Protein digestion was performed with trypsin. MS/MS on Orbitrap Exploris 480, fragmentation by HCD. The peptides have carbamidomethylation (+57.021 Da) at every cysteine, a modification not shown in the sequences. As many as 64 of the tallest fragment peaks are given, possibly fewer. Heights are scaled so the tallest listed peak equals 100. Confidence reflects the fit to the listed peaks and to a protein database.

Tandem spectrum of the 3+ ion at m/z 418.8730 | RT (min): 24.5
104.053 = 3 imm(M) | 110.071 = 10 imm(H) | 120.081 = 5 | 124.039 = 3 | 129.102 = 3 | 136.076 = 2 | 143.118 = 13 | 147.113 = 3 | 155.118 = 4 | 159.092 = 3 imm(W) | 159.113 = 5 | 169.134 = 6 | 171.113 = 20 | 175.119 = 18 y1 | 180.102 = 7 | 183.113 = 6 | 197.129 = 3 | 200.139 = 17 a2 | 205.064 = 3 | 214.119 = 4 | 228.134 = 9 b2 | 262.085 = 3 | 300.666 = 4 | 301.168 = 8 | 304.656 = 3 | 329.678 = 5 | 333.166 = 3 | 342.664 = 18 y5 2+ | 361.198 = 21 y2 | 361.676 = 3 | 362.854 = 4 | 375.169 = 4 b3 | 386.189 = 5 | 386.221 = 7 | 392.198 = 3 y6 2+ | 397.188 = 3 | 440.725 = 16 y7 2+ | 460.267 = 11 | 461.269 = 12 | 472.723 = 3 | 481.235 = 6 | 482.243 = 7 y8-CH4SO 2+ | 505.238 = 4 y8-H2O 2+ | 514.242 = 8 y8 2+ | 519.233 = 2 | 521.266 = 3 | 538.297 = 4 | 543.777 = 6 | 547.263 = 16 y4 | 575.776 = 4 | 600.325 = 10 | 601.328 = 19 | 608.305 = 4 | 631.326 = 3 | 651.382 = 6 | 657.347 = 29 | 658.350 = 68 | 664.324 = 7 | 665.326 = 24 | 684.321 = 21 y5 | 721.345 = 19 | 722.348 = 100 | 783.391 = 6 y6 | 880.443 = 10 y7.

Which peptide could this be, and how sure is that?
NLM(ox)PVHGEWR
Match probability: 99%

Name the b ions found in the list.
b2 and b3.

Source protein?
Ribonuclease J (rnj, D6BA17, Streptomyces albidoflavus), residues 394 to 403 (other genes whose proteins hold it: 1).

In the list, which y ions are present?
y1, y2, y4, y5, y6, y7 and y8.